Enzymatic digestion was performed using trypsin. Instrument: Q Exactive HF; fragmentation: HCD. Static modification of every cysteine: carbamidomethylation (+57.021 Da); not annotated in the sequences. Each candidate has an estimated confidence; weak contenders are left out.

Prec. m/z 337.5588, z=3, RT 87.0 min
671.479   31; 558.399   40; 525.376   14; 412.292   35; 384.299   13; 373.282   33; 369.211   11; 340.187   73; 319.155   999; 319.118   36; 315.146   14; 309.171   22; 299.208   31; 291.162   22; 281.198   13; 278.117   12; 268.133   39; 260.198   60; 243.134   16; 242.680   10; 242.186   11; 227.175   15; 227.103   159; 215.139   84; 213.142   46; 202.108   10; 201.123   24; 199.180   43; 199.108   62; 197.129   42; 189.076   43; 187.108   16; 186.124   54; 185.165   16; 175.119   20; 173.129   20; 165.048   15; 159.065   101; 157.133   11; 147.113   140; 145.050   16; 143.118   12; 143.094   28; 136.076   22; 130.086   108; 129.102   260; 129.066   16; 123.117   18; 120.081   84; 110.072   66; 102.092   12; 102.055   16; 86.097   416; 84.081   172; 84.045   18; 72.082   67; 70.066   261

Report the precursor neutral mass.
With 1.00728 as the proton mass, (m/z − 1.00728) × 3 = 1009.655 Da.

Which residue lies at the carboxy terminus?
Lysine [K].

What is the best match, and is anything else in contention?
PEIIGKLLK [0.99]

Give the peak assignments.
147.113	y1
260.198	y2
373.282	y3
558.399	y5
671.479	y6
227.103	b2
340.187	b3
129.102	y1-H2O
130.086	y1-NH3
242.186	y2-H2O
242.680	y4-NH3(2+)
199.108	a2
299.208	int(IGK)
412.292	int(IIGK)
70.066	imm(P)
84.045	imm(E-H2O)
84.081	imm(K-NH3)
86.097	imm(L/I)
102.055	imm(E)

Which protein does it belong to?
Small ribosomal subunit protein eS7 (rps-7, Q23312, Caenorhabditis elegans), residues 2 to 10.

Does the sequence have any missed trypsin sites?
1 missed, following K6.